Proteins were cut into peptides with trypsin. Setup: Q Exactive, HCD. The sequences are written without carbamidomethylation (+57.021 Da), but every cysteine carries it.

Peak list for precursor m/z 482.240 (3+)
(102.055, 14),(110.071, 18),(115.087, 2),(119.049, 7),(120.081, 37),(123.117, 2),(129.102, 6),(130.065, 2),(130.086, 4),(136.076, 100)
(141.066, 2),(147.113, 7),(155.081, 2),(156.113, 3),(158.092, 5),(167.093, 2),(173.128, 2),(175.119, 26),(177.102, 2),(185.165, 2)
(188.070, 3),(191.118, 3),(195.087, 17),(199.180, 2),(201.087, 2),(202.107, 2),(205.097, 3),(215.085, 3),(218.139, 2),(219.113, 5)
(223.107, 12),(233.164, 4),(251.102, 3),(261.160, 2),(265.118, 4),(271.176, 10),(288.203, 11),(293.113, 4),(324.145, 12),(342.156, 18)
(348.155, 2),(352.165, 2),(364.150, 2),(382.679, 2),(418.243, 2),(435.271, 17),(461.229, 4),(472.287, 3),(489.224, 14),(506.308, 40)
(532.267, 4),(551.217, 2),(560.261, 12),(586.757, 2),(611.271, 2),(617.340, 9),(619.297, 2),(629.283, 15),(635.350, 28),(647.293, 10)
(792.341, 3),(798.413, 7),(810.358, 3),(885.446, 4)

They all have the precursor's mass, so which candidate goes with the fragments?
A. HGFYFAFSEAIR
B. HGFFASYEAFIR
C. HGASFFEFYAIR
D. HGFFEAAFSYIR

HGFFASYEAFIR, candidate B. In terms of matched b and y ions, the counts are 4 for A, 14 for B, 6 for C and 5 for D.

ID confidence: 0.99
Fragment matches:
| m/z | ion |
|---|---|
| 175.119 | y1 |
| 288.203 | y2 |
| 435.271 | y3 |
| 218.139 | y3^2+ |
| 506.308 | y4 |
| 635.350 | y5 |
| 798.413 | y6 |
| 885.446 | y7 |
| 195.087 | b2 |
| 342.156 | b3 |
| 489.224 | b4 |
| 560.261 | b5 |
| 647.293 | b6 |
| 810.358 | b7 |
| 158.092 | y1-NH3 |
| 271.176 | y2-NH3 |
| 418.243 | y3-NH3 |
| 617.340 | y5-H2O |
| 629.283 | b6-H2O |
| 792.341 | b7-H2O |
| 167.093 | a2 |
| 461.229 | a4 |
| 532.267 | a5 |
| 619.297 | a6 |
| 177.102 | int(GF-CO) |
| 191.118 | int(FA-CO) |
| 201.087 | int(EA) |
| 205.097 | int(GF) |
| 219.113 | int(FA) |
| 223.107 | int(SY-CO) |
| 233.164 | int(FI-CO) |
| 251.102 | int(SY) |
| 261.160 | int(FI) |
| 265.118 | int(YE-CO) |
| 293.113 | int(YE) |
| 348.155 | int(EAF) |
| 352.165 | int(GFF) |
| 364.150 | int(YEA) |
| 102.055 | immonium E |
| 110.071 | immonium H |
| 120.081 | immonium F |
| 136.076 | immonium Y |